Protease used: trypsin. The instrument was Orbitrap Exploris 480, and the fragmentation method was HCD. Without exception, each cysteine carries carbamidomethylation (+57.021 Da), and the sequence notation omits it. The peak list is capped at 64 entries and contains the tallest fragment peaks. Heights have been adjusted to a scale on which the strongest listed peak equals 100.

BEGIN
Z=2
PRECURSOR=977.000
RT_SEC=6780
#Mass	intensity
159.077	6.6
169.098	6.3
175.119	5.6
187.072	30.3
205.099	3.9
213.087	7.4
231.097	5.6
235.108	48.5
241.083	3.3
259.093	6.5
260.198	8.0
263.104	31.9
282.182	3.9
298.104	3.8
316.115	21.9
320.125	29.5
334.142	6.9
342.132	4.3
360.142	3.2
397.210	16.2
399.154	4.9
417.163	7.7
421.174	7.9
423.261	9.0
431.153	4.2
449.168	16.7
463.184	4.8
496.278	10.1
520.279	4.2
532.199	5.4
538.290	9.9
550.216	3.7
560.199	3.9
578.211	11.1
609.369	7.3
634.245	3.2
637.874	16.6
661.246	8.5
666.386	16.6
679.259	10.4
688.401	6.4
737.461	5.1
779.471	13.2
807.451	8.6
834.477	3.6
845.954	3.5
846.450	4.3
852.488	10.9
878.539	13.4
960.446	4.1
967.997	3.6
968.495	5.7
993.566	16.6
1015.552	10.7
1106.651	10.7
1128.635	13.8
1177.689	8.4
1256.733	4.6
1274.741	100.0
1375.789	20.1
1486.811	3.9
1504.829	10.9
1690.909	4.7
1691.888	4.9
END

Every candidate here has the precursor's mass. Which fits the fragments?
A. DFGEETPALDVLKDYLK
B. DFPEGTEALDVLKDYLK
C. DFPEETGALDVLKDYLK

The peptide is DFGEETPALDVLKDYLK (A).

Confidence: 99%
Fragment matches:
- 1274.74: y11
- 235.11: a2
- 263.10: b2
- 187.07: internal GE
- 320.13: b3
- 316.12: internal GEE
- 1375.79: y12
- 449.17: b4
- 666.39: y5
- 637.87: y11^2
- 993.57: y8
- 397.21: internal PALD
- 878.54: y7
- 779.47: y6
- 578.21: b5
- 1504.83: y13
- 1106.65: y9
- 679.26: b6
- 496.28: internal PALDV
- 538.29: y4
- 423.26: y3
- 661.25: b6-H2O
- 1177.69: y10
- 260.20: y2
- 421.17: a4
- 417.16: internal GEET
- 213.09: internal ET-H2O
- 334.14: internal FGE
- 159.08: internal GE-CO
- 259.09: internal EE
- 688.40: y12^2
- 169.10: internal PA
- 968.50: p-NH3^2
- 231.10: internal ET
- 463.18: internal FGEE
- 1690.91: y15
- 1256.73: y11-H2O
- 342.13: internal EET-H2O
- 846.45: y15^2 13C
- 520.28: y4-H2O
- 560.20: b5-H2O
- 282.18: internal PAL
- 205.10: internal FG
- 1486.81: y13-H2O
- 298.10: internal GEE-H2O
- 550.22: a5
- 968.00: p-H2O^2
- 845.95: y15^2
- 241.08: internal EE-H2O
- 360.14: internal EET